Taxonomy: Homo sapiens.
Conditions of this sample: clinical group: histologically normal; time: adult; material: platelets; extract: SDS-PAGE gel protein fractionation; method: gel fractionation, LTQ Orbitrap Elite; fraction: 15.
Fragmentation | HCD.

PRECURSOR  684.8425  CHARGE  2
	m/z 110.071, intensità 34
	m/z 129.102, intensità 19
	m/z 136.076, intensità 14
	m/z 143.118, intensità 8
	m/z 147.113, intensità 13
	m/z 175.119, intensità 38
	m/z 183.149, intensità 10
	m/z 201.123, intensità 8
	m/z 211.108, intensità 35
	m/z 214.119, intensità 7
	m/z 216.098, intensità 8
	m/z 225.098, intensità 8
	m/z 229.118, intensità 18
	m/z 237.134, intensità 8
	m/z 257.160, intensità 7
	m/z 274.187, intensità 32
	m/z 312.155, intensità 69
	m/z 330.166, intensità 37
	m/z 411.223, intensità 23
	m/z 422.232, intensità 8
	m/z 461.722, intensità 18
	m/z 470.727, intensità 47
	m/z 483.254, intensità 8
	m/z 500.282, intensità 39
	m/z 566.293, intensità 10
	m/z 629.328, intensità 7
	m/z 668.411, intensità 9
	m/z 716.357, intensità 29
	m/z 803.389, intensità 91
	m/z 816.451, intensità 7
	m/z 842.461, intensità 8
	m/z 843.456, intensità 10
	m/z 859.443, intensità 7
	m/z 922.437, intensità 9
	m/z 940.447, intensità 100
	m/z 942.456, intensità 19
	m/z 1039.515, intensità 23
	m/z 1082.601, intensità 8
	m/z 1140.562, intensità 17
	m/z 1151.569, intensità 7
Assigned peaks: 175.119 = y1+ | 274.187 = y2+ | 500.282 = y4+ | 629.328 = y5+ | 716.357 = y6+ | 803.389 = y7+ | 940.447 = y8+ | 470.727 = y8++ | 1039.515 = y9+ | 1140.562 = y10+ | 229.118 = b2+ | 330.166 = b3+ | 566.293 = b5+ | 257.160 = y2-NH3+ | 483.254 = y4-NH3+ | 922.437 = y8-H2O+ | 461.722 = y8-H2O++ | 211.108 = b2-H2O+ | 312.155 = b3-H2O+ | 411.223 = b4-H2O+ | 201.123 = a2+ | 225.098 = internal HS | 237.134 = internal VH | 110.071 = imm. H
Top candidate: [Acetyl]-SVTVHSSEPEVR
Estimated probability: 99%
Modified residues: acetylation on the N-terminus
Precursor mass error: +1.7 ppm
Intensity explained: 82%
Cleavages seen: 9 of 11
Neutral mass: 1367.670 Da